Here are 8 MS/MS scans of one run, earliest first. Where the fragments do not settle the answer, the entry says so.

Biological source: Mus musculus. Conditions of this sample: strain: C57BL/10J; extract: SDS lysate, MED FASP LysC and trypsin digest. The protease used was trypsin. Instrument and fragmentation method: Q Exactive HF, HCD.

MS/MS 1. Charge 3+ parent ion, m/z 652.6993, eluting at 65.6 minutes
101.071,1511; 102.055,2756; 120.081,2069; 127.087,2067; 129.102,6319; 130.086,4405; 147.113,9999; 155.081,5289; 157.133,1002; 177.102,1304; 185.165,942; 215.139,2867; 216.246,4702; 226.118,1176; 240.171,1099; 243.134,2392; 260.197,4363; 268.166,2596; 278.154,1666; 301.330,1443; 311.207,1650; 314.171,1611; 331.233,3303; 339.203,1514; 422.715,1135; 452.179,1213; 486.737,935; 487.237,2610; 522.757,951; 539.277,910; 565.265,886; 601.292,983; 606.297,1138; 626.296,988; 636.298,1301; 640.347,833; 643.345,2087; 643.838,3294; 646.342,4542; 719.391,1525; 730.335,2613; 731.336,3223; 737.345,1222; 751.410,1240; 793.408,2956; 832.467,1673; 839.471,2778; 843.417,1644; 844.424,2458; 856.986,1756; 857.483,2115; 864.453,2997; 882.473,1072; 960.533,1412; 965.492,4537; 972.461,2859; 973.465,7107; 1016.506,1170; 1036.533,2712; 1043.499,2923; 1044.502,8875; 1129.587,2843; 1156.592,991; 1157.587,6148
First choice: ELAGRVQQIQLLGRDMK at M+1
Chance of being right: 99%
Intensity explained: 31%
Annotated peaks:
101.071,1511 <immonium Q>; 102.055,2756 <a1>; 120.081,2069 <unknown>; 127.087,2067 <unknown>; 129.102,6319 <y1-H2O>; 130.086,4405 <y1-NH3>; 147.113,9999 <y1>; 155.081,5289 <unknown>; 157.133,1002 <unknown>; 177.102,1304 <unknown>; 185.165,942 <unknown>; 215.139,2867 <a2>; 216.246,4702 <unknown>; 226.118,1176 <unknown>; 240.171,1099 <unknown>; 243.134,2392 <b2>; 260.197,4363 <unknown>; 268.166,2596 <unknown>; 278.154,1666 <y2>; 301.330,1443 <unknown>; 311.207,1650 <unknown>; 314.171,1611 <b3>; 331.233,3303 <unknown>; 339.203,1514 <unknown>; 422.715,1135 <unknown>; 452.179,1213 <unknown>; 486.737,935 <unknown>; 487.237,2610 <unknown>; 522.757,951 <unknown>; 539.277,910 <unknown>; 565.265,886 <unknown>; 601.292,983 <unknown>; 606.297,1138 <y5>; 626.296,988 <unknown>; 636.298,1301 <unknown>; 640.347,833 <unknown>; 643.345,2087 <unknown>; 643.838,3294 <unknown>; 646.342,4542 <unknown>; 719.391,1525 <y6>; 730.335,2613 <unknown>; 731.336,3223 <unknown>; 737.345,1222 <unknown>; 751.410,1240 <unknown>; 793.408,2956 <unknown>; 832.467,1673 <y7>; 839.471,2778 <b15 2+>; 843.417,1644 <unknown>; 844.424,2458 <unknown>; 856.986,1756 <y15 2+>; 857.483,2115 <y15 2+ M+1>; 864.453,2997 <b8-H2O>; 882.473,1072 <b8>; 960.533,1412 <y8>; 965.492,4537 <unknown>; 972.461,2859 <unknown>; 973.465,7107 <unknown>; 1016.506,1170 <unknown>; 1036.533,2712 <unknown>; 1043.499,2923 <unknown>; 1044.502,8875 <unknown>; 1129.587,2843 <unknown>; 1156.592,991 <unknown>; 1157.587,6148 <unknown>

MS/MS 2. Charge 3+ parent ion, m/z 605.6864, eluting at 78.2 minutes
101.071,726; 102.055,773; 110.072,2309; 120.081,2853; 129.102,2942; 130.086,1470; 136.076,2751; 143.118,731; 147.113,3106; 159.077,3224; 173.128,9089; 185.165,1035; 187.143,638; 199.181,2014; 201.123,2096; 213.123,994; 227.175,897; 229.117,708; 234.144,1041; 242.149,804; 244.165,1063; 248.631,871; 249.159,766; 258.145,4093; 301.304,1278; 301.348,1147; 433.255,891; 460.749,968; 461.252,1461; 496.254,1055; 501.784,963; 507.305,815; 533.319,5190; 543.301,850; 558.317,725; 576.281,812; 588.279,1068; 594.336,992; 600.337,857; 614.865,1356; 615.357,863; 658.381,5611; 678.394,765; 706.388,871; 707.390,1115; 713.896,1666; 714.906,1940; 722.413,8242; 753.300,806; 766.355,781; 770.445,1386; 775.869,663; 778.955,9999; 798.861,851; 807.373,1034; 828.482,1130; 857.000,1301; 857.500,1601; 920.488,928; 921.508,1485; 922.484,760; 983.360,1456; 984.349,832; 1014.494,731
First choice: TGVLQSLLGRNLMRQK at M+1
Chance of being right: 99%
Intensity explained: 43%
Annotated peaks:
101.071,726 <immonium Q>; 102.055,773 <unknown>; 110.072,2309 <unknown>; 120.081,2853 <unknown>; 129.102,2942 <y1-H2O>; 130.086,1470 <y1-NH3>; 136.076,2751 <unknown>; 143.118,731 <unknown>; 147.113,3106 <y1>; 159.077,3224 <b2>; 173.128,9089 <unknown>; 185.165,1035 <unknown>; 187.143,638 <unknown>; 199.181,2014 <unknown>; 201.123,2096 <unknown>; 213.123,994 <unknown>; 227.175,897 <unknown>; 229.117,708 <unknown>; 234.144,1041 <unknown>; 242.149,804 <unknown>; 244.165,1063 <unknown>; 248.631,871 <unknown>; 249.159,766 <unknown>; 258.145,4093 <b3>; 301.304,1278 <unknown>; 301.348,1147 <unknown>; 433.255,891 <unknown>; 460.749,968 <unknown>; 461.252,1461 <unknown>; 496.254,1055 <unknown>; 501.784,963 <y8 2+>; 507.305,815 <unknown>; 533.319,5190 <unknown>; 543.301,850 <unknown>; 558.317,725 <y9 2+>; 576.281,812 <unknown>; 588.279,1068 <unknown>; 594.336,992 <unknown>; 600.337,857 <unknown>; 614.865,1356 <y10 2+>; 615.357,863 <unknown>; 658.381,5611 <y11 2+>; 678.394,765 <unknown>; 706.388,871 <unknown>; 707.390,1115 <unknown>; 713.896,1666 <y12-NH3 2+>; 714.906,1940 <unknown>; 722.413,8242 <y12 2+>; 753.300,806 <unknown>; 766.355,781 <unknown>; 770.445,1386 <b14 2+>; 775.869,663 <unknown>; 778.955,9999 <y13 2+>; 798.861,851 <unknown>; 807.373,1034 <unknown>; 828.482,1130 <y14 2+>; 857.000,1301 <y15 2+>; 857.500,1601 <y15 2+ M+1>; 920.488,928 <unknown>; 921.508,1485 <unknown>; 922.484,760 <unknown>; 983.360,1456 <unknown>; 984.349,832 <unknown>; 1014.494,731 <unknown>

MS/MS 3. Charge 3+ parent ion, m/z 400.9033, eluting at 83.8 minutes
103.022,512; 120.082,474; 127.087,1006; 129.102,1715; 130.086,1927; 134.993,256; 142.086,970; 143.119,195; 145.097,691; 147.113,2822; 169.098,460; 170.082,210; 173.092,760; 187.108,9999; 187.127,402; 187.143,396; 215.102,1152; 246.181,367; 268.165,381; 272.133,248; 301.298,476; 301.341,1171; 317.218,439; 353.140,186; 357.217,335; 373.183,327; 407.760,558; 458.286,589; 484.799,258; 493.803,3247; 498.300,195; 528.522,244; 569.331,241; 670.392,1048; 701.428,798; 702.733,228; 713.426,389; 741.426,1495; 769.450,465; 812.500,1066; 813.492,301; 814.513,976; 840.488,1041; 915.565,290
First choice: DVATLLRDAVK
Chance of being right: 99%
Intensity explained: 67%
Annotated peaks:
103.022,512 <unknown>; 120.082,474 <unknown>; 127.087,1006 <unknown>; 129.102,1715 <y1-H2O>; 130.086,1927 <y1-NH3>; 134.993,256 <unknown>; 142.086,970 <unknown>; 143.119,195 <unknown>; 145.097,691 <int(AT-CO)>; 147.113,2822 <y1>; 169.098,460 <unknown>; 170.082,210 <unknown>; 173.092,760 <int(AT)>; 187.108,9999 <a2>; 187.127,402 <unknown>; 187.143,396 <unknown>; 215.102,1152 <b2>; 246.181,367 <y2>; 268.165,381 <unknown>; 272.133,248 <int(RD)>; 301.298,476 <unknown>; 301.341,1171 <unknown>; 317.218,439 <y3>; 353.140,186 <unknown>; 357.217,335 <unknown>; 373.183,327 <unknown>; 407.760,558 <y7 2+>; 458.286,589 <y8 2+>; 484.799,258 <y9-H2O 2+>; 493.803,3247 <y9 2+>; 498.300,195 <int(LLRD)>; 528.522,244 <unknown>; 569.331,241 <unknown>; 670.392,1048 <unknown>; 701.428,798 <y6>; 702.733,228 <unknown>; 713.426,389 <unknown>; 741.426,1495 <unknown>; 769.450,465 <b7>; 812.500,1066 <unknown>; 813.492,301 <unknown>; 814.513,976 <y7>; 840.488,1041 <unknown>; 915.565,290 <y8>

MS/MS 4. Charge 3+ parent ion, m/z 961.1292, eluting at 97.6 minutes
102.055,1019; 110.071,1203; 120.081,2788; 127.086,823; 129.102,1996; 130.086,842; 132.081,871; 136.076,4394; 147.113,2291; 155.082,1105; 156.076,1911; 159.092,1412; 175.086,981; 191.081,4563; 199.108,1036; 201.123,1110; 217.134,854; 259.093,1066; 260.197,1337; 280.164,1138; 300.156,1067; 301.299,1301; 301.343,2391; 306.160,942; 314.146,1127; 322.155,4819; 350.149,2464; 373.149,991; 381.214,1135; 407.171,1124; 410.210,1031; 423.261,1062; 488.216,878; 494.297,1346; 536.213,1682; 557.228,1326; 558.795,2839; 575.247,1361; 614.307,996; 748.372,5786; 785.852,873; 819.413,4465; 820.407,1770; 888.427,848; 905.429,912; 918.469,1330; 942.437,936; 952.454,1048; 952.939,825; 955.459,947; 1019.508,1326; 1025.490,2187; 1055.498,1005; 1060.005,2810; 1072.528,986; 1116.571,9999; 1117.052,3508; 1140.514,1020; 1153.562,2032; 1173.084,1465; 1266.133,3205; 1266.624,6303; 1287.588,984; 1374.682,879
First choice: YWGEIISQQYNYDRDNIEVAYLK at M+1
Chance of being right: 65%
Next best: YWGEIISQ[Deamidated]QYNYDRDNIEVAYLK 5%
Annotated peaks (first sequence):
102.055,1019 <immonium E>; 110.071,1203 <unknown>; 120.081,2788 <unknown>; 127.086,823 <unknown>; 129.102,1996 <y1-H2O>; 130.086,842 <y1-NH3>; 132.081,871 <unknown>; 136.076,4394 <immonium Y>; 147.113,2291 <y1>; 155.082,1105 <unknown>; 156.076,1911 <unknown>; 159.092,1412 <immonium W>; 175.086,981 <unknown>; 191.081,4563 <unknown>; 199.108,1036 <unknown>; 201.123,1110 <unknown>; 217.134,854 <unknown>; 259.093,1066 <unknown>; 260.197,1337 <y2>; 280.164,1138 <unknown>; 300.156,1067 <int(GEI)>; 301.299,1301 <unknown>; 301.343,2391 <unknown>; 306.160,942 <unknown>; 314.146,1127 <unknown>; 322.155,4819 <a2>; 350.149,2464 <b2>; 373.149,991 <int(WGE)>; 381.214,1135 <unknown>; 407.171,1124 <b3>; 410.210,1031 <unknown>; 423.261,1062 <y3>; 488.216,878 <unknown>; 494.297,1346 <y4>; 536.213,1682 <b4>; 557.228,1326 <unknown>; 558.795,2839 <unknown>; 575.247,1361 <unknown>; 614.307,996 <unknown>; 748.372,5786 <unknown>; 785.852,873 <unknown>; 819.413,4465 <unknown>; 820.407,1770 <unknown>; 888.427,848 <y14 2+>; 905.429,912 <unknown>; 918.469,1330 <unknown>; 942.437,936 <unknown>; 952.454,1048 <y15 2+>; 952.939,825 <unknown>; 955.459,947 <unknown>; 1019.508,1326 <unknown>; 1025.490,2187 <unknown>; 1055.498,1005 <unknown>; 1060.005,2810 <y17 2+>; 1072.528,986 <unknown>; 1116.571,9999 <unknown>; 1117.052,3508 <unknown>; 1140.514,1020 <unknown>; 1153.562,2032 <unknown>; 1173.084,1465 <y19 2+>; 1266.133,3205 <y21 2+>; 1266.624,6303 <y21 2+ M+1>; 1287.588,984 <unknown>; 1374.682,879 <unknown>

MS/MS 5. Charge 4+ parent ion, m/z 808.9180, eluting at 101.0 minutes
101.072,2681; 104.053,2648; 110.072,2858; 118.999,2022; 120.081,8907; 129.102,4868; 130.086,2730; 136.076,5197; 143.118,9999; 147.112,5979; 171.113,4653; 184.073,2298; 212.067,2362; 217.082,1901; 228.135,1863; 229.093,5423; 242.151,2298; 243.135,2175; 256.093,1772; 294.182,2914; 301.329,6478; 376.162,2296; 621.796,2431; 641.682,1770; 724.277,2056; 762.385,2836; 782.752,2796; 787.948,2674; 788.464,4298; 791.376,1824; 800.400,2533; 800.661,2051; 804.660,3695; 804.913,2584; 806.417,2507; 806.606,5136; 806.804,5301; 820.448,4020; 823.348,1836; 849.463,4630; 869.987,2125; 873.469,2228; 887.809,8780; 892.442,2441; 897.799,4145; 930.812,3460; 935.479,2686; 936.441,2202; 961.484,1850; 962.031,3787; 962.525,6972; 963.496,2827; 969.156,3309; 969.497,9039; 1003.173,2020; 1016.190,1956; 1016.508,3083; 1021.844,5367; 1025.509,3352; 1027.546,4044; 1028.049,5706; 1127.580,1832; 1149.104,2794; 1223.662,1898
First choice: VIRPLRGVDPTQIEYQGMIEIVEEGDM[Oxidation]K at M+1
Chance of being right: 90%
Intensity explained: 24%
Annotated peaks:
101.072,2681 <immonium Q>; 104.053,2648 <immonium M>; 110.072,2858 <unknown>; 118.999,2022 <unknown>; 120.081,8907 <unknown>; 129.102,4868 <y1-H2O>; 130.086,2730 <y1-NH3>; 136.076,5197 <immonium Y>; 143.118,9999 <unknown>; 147.112,5979 <y1>; 171.113,4653 <unknown>; 184.073,2298 <unknown>; 212.067,2362 <unknown>; 217.082,1901 <unknown>; 228.135,1863 <unknown>; 229.093,5423 <unknown>; 242.151,2298 <unknown>; 243.135,2175 <unknown>; 256.093,1772 <unknown>; 294.182,2914 <unknown>; 301.329,6478 <unknown>; 376.162,2296 <unknown>; 621.796,2431 <unknown>; 641.682,1770 <b17 3+>; 724.277,2056 <y6>; 762.385,2836 <unknown>; 782.752,2796 <unknown>; 787.948,2674 <b14 2+>; 788.464,4298 <unknown>; 791.376,1824 <unknown>; 800.400,2533 <unknown>; 800.661,2051 <unknown>; 804.660,3695 <unknown>; 804.913,2584 <unknown>; 806.417,2507 <unknown>; 806.606,5136 <unknown>; 806.804,5301 <unknown>; 820.448,4020 <unknown>; 823.348,1836 <y7>; 849.463,4630 <unknown>; 869.987,2125 <unknown>; 873.469,2228 <unknown>; 887.809,8780 <unknown>; 892.442,2441 <unknown>; 897.799,4145 <unknown>; 930.812,3460 <unknown>; 935.479,2686 <unknown>; 936.441,2202 <y8>; 961.484,1850 <unknown>; 962.031,3787 <b17 2+>; 962.525,6972 <b17 2+ M+1>; 963.496,2827 <unknown>; 969.156,3309 <unknown>; 969.497,9039 <unknown>; 1003.173,2020 <unknown>; 1016.190,1956 <unknown>; 1016.508,3083 <unknown>; 1021.844,5367 <unknown>; 1025.509,3352 <unknown>; 1027.546,4044 <b18 2+>; 1028.049,5706 <b18 2+ M+1>; 1127.580,1832 <unknown>; 1149.104,2794 <unknown>; 1223.662,1898 <unknown>

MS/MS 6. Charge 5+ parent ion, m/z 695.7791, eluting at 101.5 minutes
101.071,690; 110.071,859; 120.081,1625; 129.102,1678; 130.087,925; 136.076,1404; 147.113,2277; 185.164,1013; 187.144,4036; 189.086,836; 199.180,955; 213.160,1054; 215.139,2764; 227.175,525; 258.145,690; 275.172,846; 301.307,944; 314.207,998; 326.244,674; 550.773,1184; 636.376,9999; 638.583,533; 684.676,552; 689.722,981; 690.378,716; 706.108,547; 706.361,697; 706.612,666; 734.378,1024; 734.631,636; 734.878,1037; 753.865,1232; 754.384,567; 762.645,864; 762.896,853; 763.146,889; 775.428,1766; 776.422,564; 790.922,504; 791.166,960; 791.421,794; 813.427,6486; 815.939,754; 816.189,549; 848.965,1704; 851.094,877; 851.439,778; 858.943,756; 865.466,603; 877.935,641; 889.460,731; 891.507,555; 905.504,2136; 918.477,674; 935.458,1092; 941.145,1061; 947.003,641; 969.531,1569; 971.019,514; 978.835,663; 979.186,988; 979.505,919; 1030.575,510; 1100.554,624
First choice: TLVLLLGVDPSRQLDHPLPTAHPQVTYAYMK at M+1
Chance of being right: 90%
Intensity explained: 26%
Annotated peaks:
101.071,690 <immonium Q>; 110.071,859 <immonium H>; 120.081,1625 <unknown>; 129.102,1678 <y1-H2O>; 130.087,925 <y1-NH3>; 136.076,1404 <immonium Y>; 147.113,2277 <y1>; 185.164,1013 <unknown>; 187.144,4036 <a2>; 189.086,836 <unknown>; 199.180,955 <unknown>; 213.160,1054 <unknown>; 215.139,2764 <b2>; 227.175,525 <unknown>; 258.145,690 <unknown>; 275.172,846 <unknown>; 301.307,944 <unknown>; 314.207,998 <b3>; 326.244,674 <int(LVL)>; 550.773,1184 <y9 2+>; 636.376,9999 <unknown>; 638.583,533 <unknown>; 684.676,552 <unknown>; 689.722,981 <unknown>; 690.378,716 <unknown>; 706.108,547 <unknown>; 706.361,697 <unknown>; 706.612,666 <unknown>; 734.378,1024 <unknown>; 734.631,636 <unknown>; 734.878,1037 <unknown>; 753.865,1232 <unknown>; 754.384,567 <unknown>; 762.645,864 <unknown>; 762.896,853 <unknown>; 763.146,889 <unknown>; 775.428,1766 <unknown>; 776.422,564 <unknown>; 790.922,504 <unknown>; 791.166,960 <unknown>; 791.421,794 <unknown>; 813.427,6486 <unknown>; 815.939,754 <unknown>; 816.189,549 <unknown>; 848.965,1704 <unknown>; 851.094,877 <unknown>; 851.439,778 <unknown>; 858.943,756 <y15 2+>; 865.466,603 <unknown>; 877.935,641 <unknown>; 889.460,731 <unknown>; 891.507,555 <unknown>; 905.504,2136 <unknown>; 918.477,674 <unknown>; 935.458,1092 <unknown>; 941.145,1061 <y25 3+>; 947.003,641 <unknown>; 969.531,1569 <unknown>; 971.019,514 <unknown>; 978.835,663 <y26 3+>; 979.186,988 <unknown>; 979.505,919 <unknown>; 1030.575,510 <unknown>; 1100.554,624 <y9>

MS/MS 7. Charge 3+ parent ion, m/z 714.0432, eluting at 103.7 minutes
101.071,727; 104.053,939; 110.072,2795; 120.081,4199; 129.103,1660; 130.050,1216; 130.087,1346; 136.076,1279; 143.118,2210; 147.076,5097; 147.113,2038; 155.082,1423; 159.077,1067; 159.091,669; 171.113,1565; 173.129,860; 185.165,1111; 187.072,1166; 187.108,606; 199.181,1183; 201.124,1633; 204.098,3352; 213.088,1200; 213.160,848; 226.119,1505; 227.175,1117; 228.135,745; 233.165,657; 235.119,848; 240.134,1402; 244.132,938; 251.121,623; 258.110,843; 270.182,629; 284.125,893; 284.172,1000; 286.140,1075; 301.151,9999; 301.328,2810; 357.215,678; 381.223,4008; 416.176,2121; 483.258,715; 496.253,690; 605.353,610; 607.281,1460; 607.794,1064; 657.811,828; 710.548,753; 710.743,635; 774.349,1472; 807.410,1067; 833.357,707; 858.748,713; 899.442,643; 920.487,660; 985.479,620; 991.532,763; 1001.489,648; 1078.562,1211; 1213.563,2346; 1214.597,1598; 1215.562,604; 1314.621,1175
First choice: GTVSGVLLVTPN[Deamidated]NIMFDPHK
Chance of being right: 85%
Intensity explained: 34%
Annotated peaks:
101.071,727 <unknown>; 104.053,939 <immonium M>; 110.072,2795 <immonium H>; 120.081,4199 <immonium F>; 129.103,1660 <y1-H2O>; 130.050,1216 <unknown>; 130.087,1346 <y1-NH3>; 136.076,1279 <unknown>; 143.118,2210 <unknown>; 147.076,5097 <unknown>; 147.113,2038 <y1>; 155.082,1423 <unknown>; 159.077,1067 <b2>; 159.091,669 <unknown>; 171.113,1565 <unknown>; 173.129,860 <unknown>; 185.165,1111 <unknown>; 187.072,1166 <unknown>; 187.108,606 <unknown>; 199.181,1183 <unknown>; 201.124,1633 <unknown>; 204.098,3352 <unknown>; 213.088,1200 <unknown>; 213.160,848 <unknown>; 226.119,1505 <unknown>; 227.175,1117 <unknown>; 228.135,745 <unknown>; 233.165,657 <unknown>; 235.119,848 <unknown>; 240.134,1402 <b3-H2O>; 244.132,938 <unknown>; 251.121,623 <unknown>; 258.110,843 <unknown>; 270.182,629 <int(GVL)>; 284.125,893 <unknown>; 284.172,1000 <y2>; 286.140,1075 <unknown>; 301.151,9999 <unknown>; 301.328,2810 <unknown>; 357.215,678 <int(SGVL)>; 381.223,4008 <y3>; 416.176,2121 <unknown>; 483.258,715 <b6-H2O>; 496.253,690 <y4>; 605.353,610 <unknown>; 607.281,1460 <y10 2+>; 607.794,1064 <unknown>; 657.811,828 <y11 2+>; 710.548,753 <unknown>; 710.743,635 <unknown>; 774.349,1472 <y6>; 807.410,1067 <unknown>; 833.357,707 <unknown>; 858.748,713 <unknown>; 899.442,643 <unknown>; 920.487,660 <unknown>; 985.479,620 <unknown>; 991.532,763 <y18 2+>; 1001.489,648 <y8>; 1078.562,1211 <unknown>; 1213.563,2346 <y10>; 1214.597,1598 <unknown>; 1215.562,604 <unknown>; 1314.621,1175 <y11>

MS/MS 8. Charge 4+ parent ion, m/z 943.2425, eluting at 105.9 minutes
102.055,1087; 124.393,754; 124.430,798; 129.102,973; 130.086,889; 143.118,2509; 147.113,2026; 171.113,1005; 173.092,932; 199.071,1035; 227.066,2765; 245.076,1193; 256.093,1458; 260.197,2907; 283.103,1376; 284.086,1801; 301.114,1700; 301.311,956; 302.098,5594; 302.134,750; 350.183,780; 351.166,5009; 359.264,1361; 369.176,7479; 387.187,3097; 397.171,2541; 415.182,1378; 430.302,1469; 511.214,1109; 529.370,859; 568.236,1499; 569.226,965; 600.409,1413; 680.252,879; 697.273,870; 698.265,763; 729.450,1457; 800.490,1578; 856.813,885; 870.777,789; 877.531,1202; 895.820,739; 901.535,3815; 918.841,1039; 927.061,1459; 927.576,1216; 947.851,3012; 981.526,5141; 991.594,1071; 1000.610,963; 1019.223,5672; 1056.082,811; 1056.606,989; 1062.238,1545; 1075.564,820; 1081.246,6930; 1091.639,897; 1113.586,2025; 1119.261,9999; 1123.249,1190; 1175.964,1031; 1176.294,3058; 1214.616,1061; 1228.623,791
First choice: EN[Deamidated]GINGELTSADRETAEEVSARIVQVVTAEAVAVLK
Chance of being right: 95%
Intensity explained: 76%
Annotated peaks:
102.055,1087 <a1>; 124.393,754 <unknown>; 124.430,798 <unknown>; 129.102,973 <y1-H2O>; 130.086,889 <y1-NH3>; 143.118,2509 <int(GI-CO)>; 147.113,2026 <y1>; 171.113,1005 <int(GI)>; 173.092,932 <int(TA)>; 199.071,1035 <unknown>; 227.066,2765 <b2-H2O>; 245.076,1193 <b2>; 256.093,1458 <unknown>; 260.197,2907 <y2>; 283.103,1376 <int(NGE-H2O)>; 284.086,1801 <b3-H2O>; 301.114,1700 <int(NGE)>; 301.311,956 <unknown>; 302.098,5594 <b3>; 302.134,750 <int(ETA)>; 350.183,780 <unknown>; 351.166,5009 <unknown>; 359.264,1361 <y3>; 369.176,7479 <unknown>; 387.187,3097 <a4>; 397.171,2541 <b4-H2O>; 415.182,1378 <b4>; 430.302,1469 <y4>; 511.214,1109 <b5-H2O>; 529.370,859 <y5>; 568.236,1499 <b6-H2O>; 569.226,965 <b6-NH3>; 600.409,1413 <y6>; 680.252,879 <unknown>; 697.273,870 <b7-H2O>; 698.265,763 <b7-NH3>; 729.450,1457 <y7>; 800.490,1578 <y8>; 856.813,885 <y24 3+>; 870.777,789 <unknown>; 877.531,1202 <y17 2+>; 895.820,739 <unknown>; 901.535,3815 <y9>; 918.841,1039 <y26 3+>; 927.061,1459 <y18 2+>; 927.576,1216 <unknown>; 947.851,3012 <y27 3+>; 981.526,5141 <y28 3+>; 991.594,1071 <y19 2+>; 1000.610,963 <y10>; 1019.223,5672 <y29 3+>; 1056.082,811 <unknown>; 1056.606,989 <unknown>; 1062.238,1545 <y30 3+>; 1075.564,820 <unknown>; 1081.246,6930 <y31 3+>; 1091.639,897 <unknown>; 1113.586,2025 <unknown>; 1119.261,9999 <y32 3+>; 1123.249,1190 <unknown>; 1175.964,1031 <y34 3+>; 1176.294,3058 <y34 3+ M+1>; 1214.616,1061 <unknown>; 1228.623,791 <unknown>